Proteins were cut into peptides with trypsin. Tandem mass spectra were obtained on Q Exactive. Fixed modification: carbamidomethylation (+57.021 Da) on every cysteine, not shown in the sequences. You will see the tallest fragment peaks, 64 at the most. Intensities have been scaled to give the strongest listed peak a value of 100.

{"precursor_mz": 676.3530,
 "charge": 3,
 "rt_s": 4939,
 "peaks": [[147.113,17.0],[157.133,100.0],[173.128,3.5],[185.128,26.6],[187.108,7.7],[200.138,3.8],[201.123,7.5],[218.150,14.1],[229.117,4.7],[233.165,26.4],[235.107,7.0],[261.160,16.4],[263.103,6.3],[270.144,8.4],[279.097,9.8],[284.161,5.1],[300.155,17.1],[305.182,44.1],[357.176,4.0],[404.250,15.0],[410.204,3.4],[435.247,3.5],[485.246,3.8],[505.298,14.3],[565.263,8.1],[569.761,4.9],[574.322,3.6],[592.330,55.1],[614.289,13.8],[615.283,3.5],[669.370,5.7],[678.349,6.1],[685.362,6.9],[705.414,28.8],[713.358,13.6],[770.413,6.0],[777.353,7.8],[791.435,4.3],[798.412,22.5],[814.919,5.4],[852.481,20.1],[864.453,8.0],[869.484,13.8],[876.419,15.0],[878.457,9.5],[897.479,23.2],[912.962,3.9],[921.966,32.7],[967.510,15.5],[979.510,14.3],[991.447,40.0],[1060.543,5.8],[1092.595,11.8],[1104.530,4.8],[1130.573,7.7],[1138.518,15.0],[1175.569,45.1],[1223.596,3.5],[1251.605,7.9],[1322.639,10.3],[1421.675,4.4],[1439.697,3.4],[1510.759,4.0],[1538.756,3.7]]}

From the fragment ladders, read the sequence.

Converting the precursor at m/z 676.3530 (3+) to neutral mass gives 2026.037 Da.

y series, C-terminal residue first, counted from water plus a proton (19.018):
y1 147.113: +128.095 = K
y2 218.150: +71.037 = A
y3 305.182: +87.032 = S
y4 404.250: +99.068 = V
y5 505.298: +101.048 = T
y6 592.330: +87.032 = S
y7 705.414: +113.084 = L/I
y8 852.481: +147.067 = F
y9 967.510: +115.029 = D
y10 1130.573: +163.063 = Y
Spacing between the final y ion and MH+: 896.47 = a gap, not read here

b series read N-terminus first; origin at a proton (1.007):
b2 185.128: +184.121 = tentatively A + L/I, order unknown
b3 300.155: +115.027 = D
b ion 669.370: +369.215 = a gap, not read here
b ion 798.412: +129.042 = E
b ion 897.479: +99.067 = V
b ion 1060.543: +163.064 = Y
b ion 1175.569: +115.026 = D
b ion 1322.639: +147.070 = F

These singly charged ions give only part of the sequence: <gap 184.121>D<gap 369.215>EVYDFLSTVSAK. L = Leu or Ile.

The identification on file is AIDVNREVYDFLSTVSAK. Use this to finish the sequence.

The gap of 184.121 is AI, calculated 184.121.
The gap of 369.215 is VNR, calculated 369.212.
The peptide's calculated mass is 2026.037 Da.

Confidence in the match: 99%
Ions assigned:
147.113,y1
218.150,y2
305.182,y3
404.250,y4
505.298,y5
592.330,y6
705.414,y7
852.481,y8
967.510,y9
1130.573,y10
814.919,y14++
864.453,y15++
921.966,y16++
185.128,b2
300.155,b3
669.370,b6
798.412,b7
897.479,b8
1060.543,b9
1175.569,b10
1322.639,b11
200.138,y2-H2O
201.123,y2-NH3
574.322,y6-H2O
912.962,y16-H2O++
157.133,a2
770.413,a7
869.484,a8
187.108,VS internal
229.117,ID internal
233.165,FL-CO internal
235.107,DF-CO internal
261.160,FL internal
263.103,DF internal
279.097,YD internal
485.246,DVNR internal